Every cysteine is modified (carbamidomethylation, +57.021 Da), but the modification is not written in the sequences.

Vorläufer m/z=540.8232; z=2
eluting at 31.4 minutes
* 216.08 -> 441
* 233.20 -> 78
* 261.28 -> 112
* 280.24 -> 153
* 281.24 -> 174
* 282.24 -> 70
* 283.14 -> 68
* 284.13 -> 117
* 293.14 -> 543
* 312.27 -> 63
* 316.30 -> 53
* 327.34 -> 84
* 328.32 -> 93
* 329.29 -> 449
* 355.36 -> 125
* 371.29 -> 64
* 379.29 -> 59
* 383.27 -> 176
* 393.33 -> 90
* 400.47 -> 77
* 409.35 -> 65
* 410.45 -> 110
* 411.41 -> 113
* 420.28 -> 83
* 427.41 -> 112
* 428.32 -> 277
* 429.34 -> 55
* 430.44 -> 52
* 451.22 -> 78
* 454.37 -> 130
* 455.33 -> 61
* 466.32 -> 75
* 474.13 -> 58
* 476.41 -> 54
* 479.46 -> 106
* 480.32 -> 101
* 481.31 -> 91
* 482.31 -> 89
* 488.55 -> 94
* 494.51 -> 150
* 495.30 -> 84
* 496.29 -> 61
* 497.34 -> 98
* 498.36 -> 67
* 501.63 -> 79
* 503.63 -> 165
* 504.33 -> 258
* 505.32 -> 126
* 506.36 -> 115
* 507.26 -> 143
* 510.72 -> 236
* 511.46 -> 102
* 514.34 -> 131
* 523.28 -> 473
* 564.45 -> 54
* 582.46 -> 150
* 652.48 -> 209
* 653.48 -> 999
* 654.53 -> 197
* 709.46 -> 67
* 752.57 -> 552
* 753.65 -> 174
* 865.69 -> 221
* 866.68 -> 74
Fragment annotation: y3 355.36, y4 454.37, y5 582.46, y6 653.48, y6++ 327.34, y7 752.57, y8 865.69, b2 216.08, b3 329.29, b4 428.32, y5-H2O 564.45, b3-NH3 312.27, b4-NH3 411.41, b7-NH3 709.46, a4 400.47, b4 13C 429.34, y6 13C 654.53, y7 13C 753.65, y8 13C 866.68
Rank 1: TNLVAQVTTK(+6) (confidence 0.99)
Chemical formula: C40[13C]6H83N13O16
Error: +3.4 ppm
Share of listed intensity explained: 44%
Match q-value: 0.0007
Organism: Saccharomyces cerevisiae
Observed mass: 1079.632 Da
Residues the ladder does not order: T1-N2, T8-K10

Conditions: Sample source (organism): Saccharomyces cerevisiae. Recorded for this sample: material: cells; medium: synthetic complete medium (SILAC light/heavy); time: early logarithmic phase. Digestion was done with trypsin. MS/MS on LTQ Orbitrap Velos, fragmentation by CID. Fragments were measured at unit resolution, so match them within 0.5 m/z.